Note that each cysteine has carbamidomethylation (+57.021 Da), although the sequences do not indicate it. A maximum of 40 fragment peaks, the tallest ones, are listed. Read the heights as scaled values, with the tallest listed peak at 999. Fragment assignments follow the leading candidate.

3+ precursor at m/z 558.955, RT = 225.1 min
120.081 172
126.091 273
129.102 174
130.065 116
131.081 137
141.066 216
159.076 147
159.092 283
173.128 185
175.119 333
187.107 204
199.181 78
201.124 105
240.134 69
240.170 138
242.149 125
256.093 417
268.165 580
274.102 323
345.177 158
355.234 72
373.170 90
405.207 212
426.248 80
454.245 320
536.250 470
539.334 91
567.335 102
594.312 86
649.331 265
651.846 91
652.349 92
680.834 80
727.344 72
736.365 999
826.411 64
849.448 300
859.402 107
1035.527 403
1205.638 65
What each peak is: 175.119 (y(1)), 405.207 (y(3)), 536.250 (y(4)), 649.331 (y(5)), 736.365 (y(6)), 849.448 (y(7)), 1035.527 (y(8)), 1205.638 (y(9)), 651.846 (y(10)²⁺), 159.076 (b(2)), 274.102 (b(3)), 373.170 (b(4)), 826.411 (b(7)), 594.312 (y(9)-H2O²⁺), 141.066 (b(2)-H2O), 256.093 (b(3)-H2O), 131.081 (a(2)), 345.177 (a(4)), 173.128 (internal-IS-CO), 201.124 (internal-IS), 240.170 (internal-PK[+42.0106]-CO), 268.165 (internal-PK[+42.0106]), 454.245 (internal-PK[+42.0106]W), 126.091 (Imm-K(ac)-NH3), 159.092 (Imm-W), 652.349 (y(10)²⁺ isotope)
Candidate: GTDVPK[+42.0106]WISIMTER
Posterior probability: 99%
Mods: acetylation on K6
Theoretical neutral mass: 1673.8447 Da
Precursor neutral mass: 1673.843 Da

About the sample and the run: Species: Homo sapiens. The sample: material: high-grade serous ovarian tumour tissue; clinical group: high-grade serous ovarian cancer. Digest: trypsin. Fragmentation used: HCD.